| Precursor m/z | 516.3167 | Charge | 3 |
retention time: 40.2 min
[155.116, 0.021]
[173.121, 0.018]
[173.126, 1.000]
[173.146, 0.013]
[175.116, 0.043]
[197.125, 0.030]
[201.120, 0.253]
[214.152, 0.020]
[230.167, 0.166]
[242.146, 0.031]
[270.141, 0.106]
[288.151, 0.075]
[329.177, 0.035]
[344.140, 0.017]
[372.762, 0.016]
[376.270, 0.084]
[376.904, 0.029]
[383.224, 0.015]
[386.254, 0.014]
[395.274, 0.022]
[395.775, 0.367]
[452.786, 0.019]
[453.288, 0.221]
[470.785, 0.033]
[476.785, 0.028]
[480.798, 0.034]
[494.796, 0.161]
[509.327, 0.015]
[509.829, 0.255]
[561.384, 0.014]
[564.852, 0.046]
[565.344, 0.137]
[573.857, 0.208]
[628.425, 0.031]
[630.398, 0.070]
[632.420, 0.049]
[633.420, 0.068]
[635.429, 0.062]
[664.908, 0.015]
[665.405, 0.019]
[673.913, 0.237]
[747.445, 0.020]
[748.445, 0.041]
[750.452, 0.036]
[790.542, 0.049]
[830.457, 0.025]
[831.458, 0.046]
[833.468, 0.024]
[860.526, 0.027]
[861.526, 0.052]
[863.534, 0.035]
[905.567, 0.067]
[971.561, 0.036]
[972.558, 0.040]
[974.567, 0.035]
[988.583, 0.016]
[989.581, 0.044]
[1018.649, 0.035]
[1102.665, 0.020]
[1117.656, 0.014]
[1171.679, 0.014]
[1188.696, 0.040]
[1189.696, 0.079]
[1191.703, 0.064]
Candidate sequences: {"TVSLQIDGK(+229.16)K(+229.16)": "99%"}
Elemental formula: C63[13C]8H125N15[15N]2O20; Calculated monoisotopic mass: 1545.9496 Da; Error: -13.8 ppm; Matched intensity: 71%; Species: Mus musculus; Measured neutral mass: 1545.928 Da; Order not shown by the fragments: T1-V2, G8-K9
Interpreted peaks:
[155.116, 0.021] "unassigned"
[173.121, 0.018] "unassigned"
[173.126, 1.000] "a2"
[173.146, 0.013] "unassigned"
[175.116, 0.043] "unassigned"
[197.125, 0.030] "unassigned"
[201.120, 0.253] "b2"
[214.152, 0.020] "int LQ-CO"
[230.167, 0.166] "cleaved tag"
[242.146, 0.031] "int LQ"
[270.141, 0.106] "b3-H2O"
[288.151, 0.075] "b3"
[329.177, 0.035] "int SLQ"
[344.140, 0.017] "unassigned"
[372.762, 0.016] "unassigned"
[376.270, 0.084] "y1"
[376.904, 0.029] "unassigned"
[383.224, 0.015] "b4-H2O"
[386.254, 0.014] "unassigned"
[395.274, 0.022] "unassigned"
[395.775, 0.367] "y3^2"
[452.786, 0.019] "unassigned"
[453.288, 0.221] "y4^2"
[470.785, 0.033] "unassigned"
[476.785, 0.028] "unassigned"
[480.798, 0.034] "unassigned"
[494.796, 0.161] "unassigned"
[509.327, 0.015] "unassigned"
[509.829, 0.255] "y5^2"
[561.384, 0.014] "unassigned"
[564.852, 0.046] "y6-H2O^2"
[565.344, 0.137] "y6-NH3^2"
[573.857, 0.208] "y6^2"
[628.425, 0.031] "unassigned"
[630.398, 0.070] "y7^2"
[632.420, 0.049] "unassigned"
[633.420, 0.068] "unassigned"
[635.429, 0.062] "unassigned"
[664.908, 0.015] "y8-H2O^2"
[665.405, 0.019] "y8-NH3^2"
[673.913, 0.237] "y8^2"
[747.445, 0.020] "unassigned"
[748.445, 0.041] "unassigned"
[750.452, 0.036] "unassigned"
[790.542, 0.049] "y3"
[830.457, 0.025] "unassigned"
[831.458, 0.046] "unassigned"
[833.468, 0.024] "unassigned"
[860.526, 0.027] "unassigned"
[861.526, 0.052] "unassigned"
[863.534, 0.035] "unassigned"
[905.567, 0.067] "y4"
[971.561, 0.036] "unassigned"
[972.558, 0.040] "unassigned"
[974.567, 0.035] "unassigned"
[988.583, 0.016] "unassigned"
[989.581, 0.044] "unassigned"
[1018.649, 0.035] "y5"
[1102.665, 0.020] "unassigned"
[1117.656, 0.014] "unassigned"
[1171.679, 0.014] "b9"
[1188.696, 0.040] "unassigned"
[1189.696, 0.079] "unassigned"
[1191.703, 0.064] "unassigned"

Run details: Sample organism: Mus musculus. Conditions of this sample: run type: fraction series; material: striatum; mixed conditions: vehicle + L-dopa and sitagliptin + L-dopa; fraction: fraction 01. The proteins had been digested by trypsin. The instrument in this experiment was Orbitrap Exploris 240; ions were fragmented by HCD.